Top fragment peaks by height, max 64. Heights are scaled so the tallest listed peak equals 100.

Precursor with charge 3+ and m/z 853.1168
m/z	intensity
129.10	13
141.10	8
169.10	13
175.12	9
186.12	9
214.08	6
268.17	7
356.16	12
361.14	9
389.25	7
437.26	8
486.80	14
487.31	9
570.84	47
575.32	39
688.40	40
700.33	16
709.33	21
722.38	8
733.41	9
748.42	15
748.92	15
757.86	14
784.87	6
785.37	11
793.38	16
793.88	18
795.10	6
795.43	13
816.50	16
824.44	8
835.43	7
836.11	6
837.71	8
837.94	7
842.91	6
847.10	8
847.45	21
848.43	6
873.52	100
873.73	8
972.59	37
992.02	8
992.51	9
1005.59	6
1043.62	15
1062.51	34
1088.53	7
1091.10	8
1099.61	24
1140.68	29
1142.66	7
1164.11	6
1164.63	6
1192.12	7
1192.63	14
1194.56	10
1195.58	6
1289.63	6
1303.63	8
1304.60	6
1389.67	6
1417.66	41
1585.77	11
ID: SSGEGMFRPLPGSNPAVGKIGELTR
Conf.: confident
Other contenders: nothing close
Mods: none; Calculated monoisotopic mass: 2556.3119 Da; Matched intensity: 78%; Cleavages seen: 12 of 24; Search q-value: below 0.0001; Order not shown by the fragments: S1-E4, G5-L10, P11-S13, G21-E22, L23-T24
Fragment matches:
141.10	internal PA-CO
169.10	internal PA
175.12	y1
186.12	y3-H2O^2
214.08	b3-H2O
268.17	internal LPG
356.16	internal PGSN
361.14	b4
389.25	y3
437.26	y8^2
486.80	y9^2
570.84	y11^2
575.32	y5
688.40	y6
700.33	b14-H2O^2
709.33	b14^2
748.42	y15^2
748.92	y15^2+i
757.86	b15^2
784.87	b16-NH3^2
785.37	b16-NH3^2+i
793.38	b16^2
793.88	b16^2+i
816.50	y7
842.91	b17^2
847.10	p-H2O^3
847.45	p-NH3^3
873.52	y8
972.59	y9
992.02	b20^2
1043.62	y10
1062.51	b10
1140.68	y11
1192.12	b24^2
1192.63	b24^2+i
1303.63	b13
1389.67	a14
1417.66	b14
1585.77	b16

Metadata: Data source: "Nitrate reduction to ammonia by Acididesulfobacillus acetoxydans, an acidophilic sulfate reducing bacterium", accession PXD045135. The sample was taken from Acididesulfobacillus acetoxydans. Conditions of this sample: strain: DSM 29876; material: cells; medium: anoxic basal medium with glycerol and yeast extract; time: mid-exponential phase; treatment: sulfate as electron acceptor (20 mM sulfate). For digestion, trypsin was used. Instrument and fragmentation method: Orbitrap Exploris 480, HCD.